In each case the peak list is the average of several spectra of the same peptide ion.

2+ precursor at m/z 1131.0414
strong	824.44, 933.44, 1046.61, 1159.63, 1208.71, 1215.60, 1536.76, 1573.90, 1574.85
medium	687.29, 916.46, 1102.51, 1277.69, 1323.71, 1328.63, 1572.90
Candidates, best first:
1) KNMSTYVDYIINQIDSDNK (confidence 0.90)
Mods: none
Monoisotopic mass: 2260.0682 Da
Explained intensity: 68%
Protein's organism: Escherichia coli
Residues the ladder does not order: K1-Y6, D8-Y9, N12-K19
Marked peaks:
b7: 824.44
y8-17: 916.46
y8: 933.44
y9: 1046.61
b9: 1102.51
y10: 1159.63
b10: 1215.60
b11: 1328.63
y13: 1536.76

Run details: Organism: Escherichia coli. Fragmentation: HCD. Fragment tolerance: 0.5 m/z.